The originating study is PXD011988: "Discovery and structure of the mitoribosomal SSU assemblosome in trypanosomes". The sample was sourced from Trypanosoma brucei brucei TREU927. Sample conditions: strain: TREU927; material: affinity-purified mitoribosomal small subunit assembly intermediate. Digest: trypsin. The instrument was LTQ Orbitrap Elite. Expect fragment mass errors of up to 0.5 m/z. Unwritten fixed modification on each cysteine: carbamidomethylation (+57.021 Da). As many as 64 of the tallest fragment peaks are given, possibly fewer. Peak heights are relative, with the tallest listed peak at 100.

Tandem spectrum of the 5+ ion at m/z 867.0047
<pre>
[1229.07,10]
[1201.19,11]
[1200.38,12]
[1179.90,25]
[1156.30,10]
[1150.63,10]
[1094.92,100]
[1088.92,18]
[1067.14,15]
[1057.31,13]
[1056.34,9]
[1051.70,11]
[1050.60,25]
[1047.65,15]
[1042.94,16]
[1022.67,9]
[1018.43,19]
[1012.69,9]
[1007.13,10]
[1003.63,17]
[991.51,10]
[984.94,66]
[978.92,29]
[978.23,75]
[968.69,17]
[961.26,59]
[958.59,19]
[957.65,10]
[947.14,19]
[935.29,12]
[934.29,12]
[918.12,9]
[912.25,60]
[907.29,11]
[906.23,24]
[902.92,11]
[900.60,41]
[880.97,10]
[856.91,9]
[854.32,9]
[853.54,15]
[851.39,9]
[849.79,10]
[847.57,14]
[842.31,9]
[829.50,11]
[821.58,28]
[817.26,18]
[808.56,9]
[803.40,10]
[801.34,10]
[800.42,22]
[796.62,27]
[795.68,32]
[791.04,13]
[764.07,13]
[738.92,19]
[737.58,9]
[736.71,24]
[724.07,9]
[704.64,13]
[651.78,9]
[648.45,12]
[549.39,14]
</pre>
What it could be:
1. MGTPTHTPNELANRHEGETLEANTMFATNDPSAFVSDTVK: 0.90
Modified residues: none | Calculated mass: 4329.9907 Da | Mass error: -0.8 ppm | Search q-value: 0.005 | From protein: Uncharacterized protein (Tb11.02.2250, Q385V2) | Location: 1448-1487 | Neutral mass: 4329.987 Da | Order taken from the database: M1-M25, T28-D30, P31-A33, S36-K40
Fragment annotation:
549.39 y5
648.45 y6
795.68 y7
912.25 b25 3+
961.26 b26 3+
984.94 b27 3+
1050.60 y10
1051.70 y10 isotope